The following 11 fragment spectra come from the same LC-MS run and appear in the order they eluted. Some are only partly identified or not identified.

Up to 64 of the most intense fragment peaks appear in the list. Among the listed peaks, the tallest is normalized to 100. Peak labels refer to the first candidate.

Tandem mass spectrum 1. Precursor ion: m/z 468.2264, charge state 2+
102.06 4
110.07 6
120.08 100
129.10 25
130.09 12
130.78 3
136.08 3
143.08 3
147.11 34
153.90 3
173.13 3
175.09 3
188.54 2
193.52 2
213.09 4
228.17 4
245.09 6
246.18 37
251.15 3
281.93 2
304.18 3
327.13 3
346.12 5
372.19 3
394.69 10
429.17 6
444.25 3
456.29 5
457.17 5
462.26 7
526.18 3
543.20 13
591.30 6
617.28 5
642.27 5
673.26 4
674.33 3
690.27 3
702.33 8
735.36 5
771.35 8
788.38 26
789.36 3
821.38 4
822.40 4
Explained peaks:
120.08: immonium F
246.18: y(2)
147.11: y(1)
788.38: y(7)
129.10: y(1)-H2O
130.09: y(1)-NH3
394.69: y(7)^2
771.35: y(7)-NH3
462.26: y(4)
245.09: b(2)-NH3
591.30: y(5)
346.12: internal ETD
213.09: internal T[Dehydrated]E
228.17: y(2)-H2O
102.06: immonium E
327.13: internal NT[Dehydrated]E
674.33: y(6)
690.27: b(6)
Peptide call: FNT[Dehydrated]ETDVK
Reliability: 85%
Theoretical neutral mass: 934.4396 Da
Intensity explained: 73%
Backbone bonds with an ion: 6 of 7
Source protein: Mitochondrial inner membrane m-AAA protease component YTA12 (YTA12, P40341)
Order not fixed by the main ion series: T5-D6

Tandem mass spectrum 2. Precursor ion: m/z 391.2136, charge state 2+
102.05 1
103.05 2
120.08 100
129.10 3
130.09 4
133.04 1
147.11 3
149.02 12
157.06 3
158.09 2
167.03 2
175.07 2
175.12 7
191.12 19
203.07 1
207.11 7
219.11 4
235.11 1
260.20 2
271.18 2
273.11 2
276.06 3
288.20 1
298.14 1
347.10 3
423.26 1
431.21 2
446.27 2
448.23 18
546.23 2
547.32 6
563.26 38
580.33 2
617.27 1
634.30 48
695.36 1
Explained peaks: no ion series assigned
Peptide call: not identified

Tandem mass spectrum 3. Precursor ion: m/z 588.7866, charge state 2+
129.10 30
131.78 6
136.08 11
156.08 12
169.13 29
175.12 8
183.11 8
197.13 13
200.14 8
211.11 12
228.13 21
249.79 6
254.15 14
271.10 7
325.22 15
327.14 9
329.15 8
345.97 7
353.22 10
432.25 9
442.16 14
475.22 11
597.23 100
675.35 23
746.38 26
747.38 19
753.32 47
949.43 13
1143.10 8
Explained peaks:
597.23: y(5)
753.32: y(7)
169.13: internal PV-CO
228.13: b(2)
442.16: internal PNDD
254.15: internal PVG
949.43: y(9)
197.13: internal PV
156.08: y(1)
211.11: b(2)-NH3
475.22: y(9)^2
200.14: a(2)
271.10: y(2)
Peptide call: LNPVGVPNDDH
Reliability: 99%
Theoretical neutral mass: 1175.5571 Da
Intensity explained: 60%
Backbone bonds with an ion: 5 of 10
Source protein: Cytochrome c oxidase subunit 4, mitochondrial (COX4, P04037)
Order not fixed by the main ion series: L1-N2, P3-V4, G5-V6, P7-D9

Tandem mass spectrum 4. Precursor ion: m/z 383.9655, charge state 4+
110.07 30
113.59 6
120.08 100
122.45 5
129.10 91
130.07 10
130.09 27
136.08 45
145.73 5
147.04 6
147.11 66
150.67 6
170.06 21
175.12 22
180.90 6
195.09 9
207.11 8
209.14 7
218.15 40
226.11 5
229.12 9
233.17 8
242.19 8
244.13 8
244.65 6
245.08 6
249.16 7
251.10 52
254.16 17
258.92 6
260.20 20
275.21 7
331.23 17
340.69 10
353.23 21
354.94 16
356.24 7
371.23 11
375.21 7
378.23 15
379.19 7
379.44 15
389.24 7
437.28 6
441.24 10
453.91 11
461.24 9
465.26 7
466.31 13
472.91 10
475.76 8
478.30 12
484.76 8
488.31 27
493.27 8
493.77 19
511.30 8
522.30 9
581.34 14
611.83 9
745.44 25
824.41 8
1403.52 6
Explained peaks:
120.08: immonium F
129.10: y(1)-H2O
147.11: y(1)
218.15: y(2)
130.09: y(1)-NH3
353.23: b(3)
254.16: b(2)
331.23: y(3)
581.34: b(5)
466.31: b(4)
478.30: y(4)
441.24: b(8)^2
475.76: b(9)-H2O^2
824.41: y(8)
484.76: b(9)^2
Peptide call: RPVLN[Deamidated]KGDSSFIAK
Reliability: 99%
Theoretical neutral mass: 1531.8358 Da
Intensity explained: 44%
Backbone bonds with an ion: 11 of 13
Source protein: Cytochrome c oxidase subunit 5A, mitochondrial (COX5A, P00424)
Order not fixed by the main ion series: R1-P2, G7-D8

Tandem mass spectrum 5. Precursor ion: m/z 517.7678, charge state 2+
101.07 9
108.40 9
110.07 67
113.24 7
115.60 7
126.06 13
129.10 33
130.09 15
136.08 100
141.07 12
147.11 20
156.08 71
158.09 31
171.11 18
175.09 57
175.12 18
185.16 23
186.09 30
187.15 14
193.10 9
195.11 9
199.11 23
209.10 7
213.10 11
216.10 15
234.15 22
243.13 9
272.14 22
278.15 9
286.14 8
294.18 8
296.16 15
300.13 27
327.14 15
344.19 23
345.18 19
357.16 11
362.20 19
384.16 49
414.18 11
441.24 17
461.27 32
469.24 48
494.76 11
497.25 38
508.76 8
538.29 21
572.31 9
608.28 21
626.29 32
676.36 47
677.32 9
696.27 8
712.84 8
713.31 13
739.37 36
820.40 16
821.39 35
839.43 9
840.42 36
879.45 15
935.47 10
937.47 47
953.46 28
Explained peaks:
156.08: y(1)
110.07: immonium H
384.16: y(5)
469.24: y(10)^2
937.47: y(10)
497.25: y(6)
840.42: y(9)
739.37: y(8)
626.29: y(7)
608.28: y(7)-H2O
538.29: b(5)
441.24: internal PTIE
879.45: b(10)
296.16: b(3)
327.14: y(4)
213.10: y(2)
195.11: b(2)
278.15: b(3)-H2O
508.76: parent-H2O^2
Peptide call: PPTIEIGGGGH
Reliability: 99%
Theoretical neutral mass: 1033.5193 Da
Intensity explained: 39%
Backbone bonds with an ion: 9 of 10
Source protein: Mitochondrial phosphate carrier protein (MIR1, P23641)
Order not fixed by the main ion series: none

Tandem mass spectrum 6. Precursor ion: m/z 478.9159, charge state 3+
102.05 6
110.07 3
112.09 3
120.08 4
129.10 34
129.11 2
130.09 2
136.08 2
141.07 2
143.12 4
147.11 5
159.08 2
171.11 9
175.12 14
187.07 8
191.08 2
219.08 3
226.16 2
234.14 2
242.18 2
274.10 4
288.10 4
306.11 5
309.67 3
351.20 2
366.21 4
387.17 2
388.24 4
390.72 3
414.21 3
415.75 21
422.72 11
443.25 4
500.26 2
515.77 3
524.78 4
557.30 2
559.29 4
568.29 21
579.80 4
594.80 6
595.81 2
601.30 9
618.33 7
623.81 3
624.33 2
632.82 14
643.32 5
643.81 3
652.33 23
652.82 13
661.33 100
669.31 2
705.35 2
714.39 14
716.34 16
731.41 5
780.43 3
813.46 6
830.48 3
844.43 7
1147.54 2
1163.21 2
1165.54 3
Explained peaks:
661.33: y(11)^2
415.75: y(7)^2
568.29: y(9)^2
714.39: y(6)-NH3
632.82: y(10)^2
175.12: y(1)
171.11: b(2)
601.30: y(5)-NH3
187.07: internal GE
618.33: y(5)
813.46: y(7)-NH3
102.05: immonium E
306.11: internal SW[Dioxidation]
731.41: y(6)
288.10: internal SW[Dioxidation]-H2O
524.78: y(8)^2
143.12: a(2)
559.29: y(9)-H2O^2
274.10: internal GES
388.24: y(3)
366.21: y(6)^2
443.25: internal VITE
112.09: immonium R-NH3
830.48: y(7)
515.77: y(8)-H2O^2
309.67: y(5)^2
623.81: y(10)-H2O^2
129.11: immonium R
159.08: internal GE-CO
500.26: y(4)-NH3
Peptide call: IGESW[Dioxidation]VITEGRR
Reliability: 90%
Theoretical neutral mass: 1433.7263 Da
Intensity explained: 62%
Backbone bonds with an ion: 9 of 11
Source protein: Cytochrome c oxidase subunit 26, mitochondrial (COX26, Q2V2P9)
Order not fixed by the main ion series: T8-E9, G10-R11

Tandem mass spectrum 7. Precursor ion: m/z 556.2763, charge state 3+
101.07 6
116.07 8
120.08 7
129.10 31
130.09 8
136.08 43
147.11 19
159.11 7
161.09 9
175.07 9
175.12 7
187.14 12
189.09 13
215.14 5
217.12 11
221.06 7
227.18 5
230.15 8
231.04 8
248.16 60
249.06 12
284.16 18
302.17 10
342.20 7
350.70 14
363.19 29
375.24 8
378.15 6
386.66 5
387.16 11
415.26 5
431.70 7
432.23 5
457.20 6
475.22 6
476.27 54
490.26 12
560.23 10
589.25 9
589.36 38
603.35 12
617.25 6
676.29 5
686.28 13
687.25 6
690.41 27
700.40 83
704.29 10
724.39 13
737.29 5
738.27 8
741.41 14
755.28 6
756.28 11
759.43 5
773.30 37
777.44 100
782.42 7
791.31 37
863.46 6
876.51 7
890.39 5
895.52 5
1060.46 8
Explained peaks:
777.44: y(7)
248.16: y(2)
476.27: y(4)
589.36: y(5)
791.31: b(8)
773.30: b(8)-H2O
129.10: y(1)-H2O
363.19: y(3)
690.41: y(6)
147.11: y(1)
284.16: internal STI-H2O
686.28: b(7)-H2O
189.09: internal ST
187.14: internal TI-CO
387.16: b(8)-H2O^2
302.17: internal STI
704.29: b(7)
560.23: b(5)
161.09: internal ST-CO
175.07: a(2)
1060.46: b(11)-H2O
130.09: y(1)-NH3
230.15: y(2)-H2O
116.07: y(2)-NH3^2
876.51: y(8)
342.20: internal ILD
687.25: b(7)-NH3
617.25: b(6)
676.29: a(7)
215.14: internal TI
890.39: b(9)
759.43: y(7)-H2O
415.26: internal STIL
Peptide call: DSNKN[Deamidated]GSSVSTILDTK
Reliability: 85%
Next best: DSN[Deamidated]KNGSSVSTILDTK [15%]
Theoretical neutral mass: 1665.8057 Da
Intensity explained: 64%
Backbone bonds with an ion: 11 of 15
Source protein: MICOS complex subunit MIC10 (MIC10, Q96VH5)
Order not fixed by the main ion series: D1-N5

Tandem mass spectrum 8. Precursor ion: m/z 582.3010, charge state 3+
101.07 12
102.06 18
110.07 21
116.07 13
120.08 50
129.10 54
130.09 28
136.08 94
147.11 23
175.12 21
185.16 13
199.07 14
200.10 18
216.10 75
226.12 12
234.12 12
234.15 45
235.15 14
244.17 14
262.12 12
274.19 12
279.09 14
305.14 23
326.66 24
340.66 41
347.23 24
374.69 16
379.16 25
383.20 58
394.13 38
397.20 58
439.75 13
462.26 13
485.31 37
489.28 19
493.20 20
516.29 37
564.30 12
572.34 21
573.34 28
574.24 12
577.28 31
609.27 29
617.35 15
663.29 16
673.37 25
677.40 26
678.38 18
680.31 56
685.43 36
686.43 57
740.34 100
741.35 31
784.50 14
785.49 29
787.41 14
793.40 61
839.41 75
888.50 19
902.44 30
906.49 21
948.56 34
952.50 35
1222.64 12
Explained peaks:
740.34: y(6)
136.08: immonium Y
839.41: y(7)
793.40: b(7)
397.20: b(7)^2
680.31: b(6)
129.10: y(1)-H2O
234.15: y(2)
340.66: b(6)^2
394.13: internal YDD
952.50: y(8)
577.28: y(5)
609.27: b(5)
130.09: y(1)-NH3
347.23: y(3)
305.14: b(5)^2
147.11: y(1)
110.07: immonium H
906.49: b(8)
663.29: b(6)-NH3
462.26: y(4)
Peptide call: DNGK[Carbamidomethyl]HALIVYDDLSK
Reliability: 35%
Next best: [Carbamidomethyl]-DNGKHALIVYDDLSK [20%]; DNGKH[Carbamidomethyl]ALIVYDDLSK [15%]

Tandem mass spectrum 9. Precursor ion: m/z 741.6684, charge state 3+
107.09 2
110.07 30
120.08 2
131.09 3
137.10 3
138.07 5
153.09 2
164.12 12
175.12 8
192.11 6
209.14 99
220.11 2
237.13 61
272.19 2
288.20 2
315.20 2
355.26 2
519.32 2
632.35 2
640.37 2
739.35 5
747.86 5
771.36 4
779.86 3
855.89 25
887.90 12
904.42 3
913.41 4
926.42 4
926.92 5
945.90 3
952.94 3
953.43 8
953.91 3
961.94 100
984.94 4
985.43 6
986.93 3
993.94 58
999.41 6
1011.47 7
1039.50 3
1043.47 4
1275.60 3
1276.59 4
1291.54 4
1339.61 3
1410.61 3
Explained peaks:
209.14: a(2)
237.13: b(2)
993.94: y(15)^2
110.07: immonium H
887.90: y(13)^2
175.12: y(1)
985.43: y(15)-NH3^2
984.94: y(15)-H2O^2
1043.47: y(16)^2
779.86: y(11)^2
288.20: y(2)
120.08: immonium F
Peptide call: HVPDSEWPRDYEFM[Dioxidation]NIR
Reliability: 30%
Next best: HVPDSEW[Dioxidation]PRDYEFMNIR [10%]

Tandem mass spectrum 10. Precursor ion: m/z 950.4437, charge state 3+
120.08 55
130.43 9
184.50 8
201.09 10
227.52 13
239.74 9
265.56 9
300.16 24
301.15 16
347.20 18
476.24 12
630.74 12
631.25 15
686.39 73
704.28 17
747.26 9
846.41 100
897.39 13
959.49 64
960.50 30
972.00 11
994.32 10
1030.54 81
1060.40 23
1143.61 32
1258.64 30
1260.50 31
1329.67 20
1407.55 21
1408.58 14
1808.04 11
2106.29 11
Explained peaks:
846.41: y(7)
1030.54: y(9)
686.39: y(6)
959.49: y(8)
120.08: immonium F
1143.61: y(10)
1260.50: b(12)
1258.64: y(11)
300.16: internal LAD
1060.40: b(10)
1407.55: b(13)
1329.67: y(12)
347.20: y(3)
301.15: b(3)
897.39: b(9)
476.24: y(4)
201.09: internal AE
Peptide call: NSVYM[Oxidation]GSAAM[Dioxidation]AEFLADIALC[Carbamidomethyl]PLEATR
Reliability: 85%
Theoretical neutral mass: 2848.3082 Da
Intensity explained: 77%
Backbone bonds with an ion: 14 of 25
Source protein: Mitochondrial phosphate carrier protein (MIR1, P23641)
Order not fixed by the main ion series: N1-V3, Y4-A9, A11-E12, P21-L22, A24-R26

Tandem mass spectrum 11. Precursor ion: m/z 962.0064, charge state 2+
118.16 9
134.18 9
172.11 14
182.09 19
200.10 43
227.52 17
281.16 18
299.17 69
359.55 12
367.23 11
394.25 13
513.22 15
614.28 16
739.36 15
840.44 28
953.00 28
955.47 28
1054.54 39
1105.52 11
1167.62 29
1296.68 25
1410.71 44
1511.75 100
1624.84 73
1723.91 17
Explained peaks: no ion series assigned
Peptide call: unassigned

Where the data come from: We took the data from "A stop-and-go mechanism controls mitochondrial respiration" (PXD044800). The material is from Saccharomyces cerevisiae. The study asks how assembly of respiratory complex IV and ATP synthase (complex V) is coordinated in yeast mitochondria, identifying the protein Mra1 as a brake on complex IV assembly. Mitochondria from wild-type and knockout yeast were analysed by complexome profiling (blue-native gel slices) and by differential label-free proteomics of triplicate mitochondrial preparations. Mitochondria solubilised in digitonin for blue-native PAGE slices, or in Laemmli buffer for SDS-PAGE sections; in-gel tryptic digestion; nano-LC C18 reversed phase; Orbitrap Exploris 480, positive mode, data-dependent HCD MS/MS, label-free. Cleavage enzyme: trypsin. MS used: Orbitrap Exploris 480.